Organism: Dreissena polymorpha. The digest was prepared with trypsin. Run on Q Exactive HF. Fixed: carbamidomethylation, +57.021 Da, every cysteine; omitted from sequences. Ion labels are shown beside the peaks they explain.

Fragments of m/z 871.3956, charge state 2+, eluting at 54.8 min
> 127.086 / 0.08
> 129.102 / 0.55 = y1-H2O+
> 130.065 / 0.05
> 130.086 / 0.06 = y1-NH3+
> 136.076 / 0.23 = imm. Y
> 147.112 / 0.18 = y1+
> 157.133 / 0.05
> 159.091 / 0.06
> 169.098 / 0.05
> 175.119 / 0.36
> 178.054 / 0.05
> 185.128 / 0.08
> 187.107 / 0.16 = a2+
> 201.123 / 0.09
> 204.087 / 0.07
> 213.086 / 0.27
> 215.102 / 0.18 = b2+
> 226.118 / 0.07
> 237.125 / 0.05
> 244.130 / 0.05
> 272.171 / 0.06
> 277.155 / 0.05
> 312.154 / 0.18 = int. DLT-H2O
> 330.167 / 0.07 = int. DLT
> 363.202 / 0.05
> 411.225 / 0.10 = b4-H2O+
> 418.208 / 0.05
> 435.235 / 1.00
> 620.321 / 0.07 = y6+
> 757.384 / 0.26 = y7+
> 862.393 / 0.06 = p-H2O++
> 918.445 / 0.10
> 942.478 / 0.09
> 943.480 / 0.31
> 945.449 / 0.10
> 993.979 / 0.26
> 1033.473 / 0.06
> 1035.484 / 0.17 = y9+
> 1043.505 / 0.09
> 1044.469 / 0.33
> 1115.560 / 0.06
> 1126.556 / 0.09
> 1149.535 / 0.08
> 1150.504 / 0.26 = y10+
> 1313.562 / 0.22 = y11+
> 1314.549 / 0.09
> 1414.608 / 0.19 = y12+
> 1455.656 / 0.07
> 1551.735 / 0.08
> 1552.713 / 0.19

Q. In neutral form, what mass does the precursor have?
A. 1740.777 Da [(m/z − 1.00728) × 2].

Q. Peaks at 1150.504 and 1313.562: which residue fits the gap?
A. Observed difference: 163.058. Matching residue: tyrosine (Y). Residue mass: 163.063.

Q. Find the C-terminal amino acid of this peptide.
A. It is lysine (K).

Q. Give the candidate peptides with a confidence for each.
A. VDLTYDYDHLGDSTK
Chance of being right: 99%